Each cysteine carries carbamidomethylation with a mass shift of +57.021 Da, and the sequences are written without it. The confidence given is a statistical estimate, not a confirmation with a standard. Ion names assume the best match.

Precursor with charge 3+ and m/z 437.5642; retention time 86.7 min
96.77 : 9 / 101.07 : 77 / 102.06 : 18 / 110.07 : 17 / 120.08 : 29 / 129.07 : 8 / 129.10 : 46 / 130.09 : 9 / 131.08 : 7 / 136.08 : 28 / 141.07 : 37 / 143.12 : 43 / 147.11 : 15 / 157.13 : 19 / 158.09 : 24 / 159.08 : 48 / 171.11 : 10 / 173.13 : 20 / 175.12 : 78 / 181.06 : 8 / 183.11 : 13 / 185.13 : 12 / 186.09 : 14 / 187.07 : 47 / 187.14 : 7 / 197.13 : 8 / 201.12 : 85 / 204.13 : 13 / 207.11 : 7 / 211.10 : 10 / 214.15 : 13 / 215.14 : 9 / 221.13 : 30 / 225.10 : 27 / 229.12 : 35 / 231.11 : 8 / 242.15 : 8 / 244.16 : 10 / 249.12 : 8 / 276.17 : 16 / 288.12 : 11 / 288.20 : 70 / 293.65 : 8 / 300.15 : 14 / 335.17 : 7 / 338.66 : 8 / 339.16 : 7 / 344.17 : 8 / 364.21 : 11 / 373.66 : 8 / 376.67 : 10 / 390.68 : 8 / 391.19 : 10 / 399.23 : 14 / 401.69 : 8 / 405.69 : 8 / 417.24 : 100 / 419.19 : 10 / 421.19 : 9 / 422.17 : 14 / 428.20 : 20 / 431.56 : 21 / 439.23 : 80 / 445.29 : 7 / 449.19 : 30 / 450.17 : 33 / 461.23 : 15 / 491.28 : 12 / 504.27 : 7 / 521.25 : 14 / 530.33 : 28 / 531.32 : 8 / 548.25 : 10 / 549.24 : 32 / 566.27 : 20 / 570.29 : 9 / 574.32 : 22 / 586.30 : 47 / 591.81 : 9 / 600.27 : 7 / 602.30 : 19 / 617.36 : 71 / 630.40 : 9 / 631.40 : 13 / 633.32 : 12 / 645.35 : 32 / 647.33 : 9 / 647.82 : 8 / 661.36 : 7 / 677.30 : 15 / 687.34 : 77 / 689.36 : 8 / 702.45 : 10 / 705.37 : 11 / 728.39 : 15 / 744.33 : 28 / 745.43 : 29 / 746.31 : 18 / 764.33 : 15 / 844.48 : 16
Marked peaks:
- y(1), 175.12
- y(2), 288.20
- y(3), 417.24
- y(4), 530.33
- y(5), 617.36
- y(7), 844.48
- y(8)^2+, 491.28
- y(10)^2+, 591.81
- b(5), 566.27
- y(1)-17, 158.09
- y(3)-18, 399.23
- y(6)-17, 728.39
- y(6)-18^2+, 364.21
- b(2)-18, 225.10
- b(4)-18, 449.19
- b(4)-17, 450.17
- b(5)-18, 548.25
- b(5)-17, 549.24
- b(6)-17, 677.30
- b(6)-18^2+, 338.66
- b(6)-17^2+, 339.16
- b(7)-17, 764.33
- a(1), 101.07
- p-18^3+, 431.56
- imm. E, 102.06
- imm. H, 110.07
Candidate: QNSHVQSIELR
Certainty: 99%
Competing matches: none in contention
Theoretical neutral mass: 1309.6739 Da; Precursor mass error: -2.4 ppm; Matched intensity: 37%; Bond coverage: 9 of 10; Neutral mass: 1309.671 Da; Residues the ladder does not order: N2-S3

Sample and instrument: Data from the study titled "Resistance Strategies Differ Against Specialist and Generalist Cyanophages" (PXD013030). The sample: organism: Synechococcus; treatment: cyanophage infection. The proteins underwent trypsin digestion. Fragment spectra were generated by HCD and measured on Q Exactive.